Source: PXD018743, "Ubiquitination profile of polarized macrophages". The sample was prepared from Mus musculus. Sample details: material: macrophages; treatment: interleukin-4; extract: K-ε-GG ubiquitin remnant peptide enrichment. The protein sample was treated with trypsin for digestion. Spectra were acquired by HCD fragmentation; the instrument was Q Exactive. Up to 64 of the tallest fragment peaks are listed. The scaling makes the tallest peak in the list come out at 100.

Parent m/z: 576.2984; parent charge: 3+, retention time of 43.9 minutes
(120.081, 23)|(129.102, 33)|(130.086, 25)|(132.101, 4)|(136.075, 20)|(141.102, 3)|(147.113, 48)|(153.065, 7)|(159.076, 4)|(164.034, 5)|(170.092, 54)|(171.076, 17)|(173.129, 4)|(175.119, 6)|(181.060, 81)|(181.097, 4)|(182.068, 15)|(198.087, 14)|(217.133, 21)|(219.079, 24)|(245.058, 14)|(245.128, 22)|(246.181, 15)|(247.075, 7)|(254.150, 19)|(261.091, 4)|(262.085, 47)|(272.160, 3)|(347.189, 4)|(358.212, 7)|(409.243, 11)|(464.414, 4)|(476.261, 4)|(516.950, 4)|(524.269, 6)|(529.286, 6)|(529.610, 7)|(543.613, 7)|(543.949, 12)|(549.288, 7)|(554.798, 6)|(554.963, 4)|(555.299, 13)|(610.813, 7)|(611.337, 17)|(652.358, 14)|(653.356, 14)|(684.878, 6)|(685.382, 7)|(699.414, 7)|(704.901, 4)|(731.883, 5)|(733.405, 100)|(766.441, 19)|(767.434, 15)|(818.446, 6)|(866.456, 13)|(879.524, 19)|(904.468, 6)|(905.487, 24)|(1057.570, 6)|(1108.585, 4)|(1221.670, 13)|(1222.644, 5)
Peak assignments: 120.081: imm F | 129.102: y1-H2O | 130.086: y1-NH3 | 136.075: imm Y | 147.113: y1 | 198.087: b2-CH4SO | 245.058: b2-NH3 | 246.181: y2 | 262.085: b2 | 358.212: internal PFL | 409.243: y3 | 524.269: y4 | 554.798: y8^2 | 554.963: parent-CH4SO^3 | 611.337: y9^2 | 652.358: y5 | 684.878: y10^2 | 685.382: y10^2 13C | 699.414: internal PFLK(+114.04)V | 733.405: y11^2 | 866.456: y7 | 1108.585: y8 | 1221.670: y9
Proposed sequence: NM(+15.99)PFLK(+114.04)VDKDYVK
Confidence: very high, 99%
Error: -1.5 ppm; Matched intensity: 48%; Backbone bonds with an ion: 10 of 12; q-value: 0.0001; From protein: Sphingosine-1-phosphate lyase 1 (Sgpl1, Q8R0X7); Protein positions: 102-114; Organism: Mus musculus; Observed mass: 1725.873 Da; Stretches of unproven order: N1-M2, V7-D8